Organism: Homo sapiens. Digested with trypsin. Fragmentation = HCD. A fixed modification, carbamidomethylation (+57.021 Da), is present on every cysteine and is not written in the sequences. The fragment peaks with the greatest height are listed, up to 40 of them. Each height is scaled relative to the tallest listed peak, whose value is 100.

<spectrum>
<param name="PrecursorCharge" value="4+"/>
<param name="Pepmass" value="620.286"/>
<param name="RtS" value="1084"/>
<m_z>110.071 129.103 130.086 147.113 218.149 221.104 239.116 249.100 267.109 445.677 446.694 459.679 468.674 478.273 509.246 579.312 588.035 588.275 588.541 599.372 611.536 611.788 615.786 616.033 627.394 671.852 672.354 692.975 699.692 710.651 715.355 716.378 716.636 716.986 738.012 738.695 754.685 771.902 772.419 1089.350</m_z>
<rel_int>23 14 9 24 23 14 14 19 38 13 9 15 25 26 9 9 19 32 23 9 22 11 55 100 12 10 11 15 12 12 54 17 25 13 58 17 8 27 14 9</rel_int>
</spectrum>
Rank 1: EHDSGEGSHISGQSN[+0.9840]GRDPQALAK, probability 85%; else anything else, probability 15%
Source protein: Protein argonaute-1 (AGO1, Q9UL18)
Protein positions: 819-842
Organism: Homo sapiens
Measured neutral mass: 2477.115 Da
Assignments: imm H at 110.071, y1-H2O+ at 129.103, y1-NH3+ at 130.086, y1+ at 147.113, y2+ at 218.149, a2+ at 239.116, b2-H2O+ at 249.100, b2+ at 267.109, b9++ at 468.674, y9++ at 478.273, precursor-H2O++++ at 615.786, precursor-NH3++++ at 616.033, y14++ at 715.355, b21+++ at 716.636, y22+++ at 738.012, y15++ at 771.902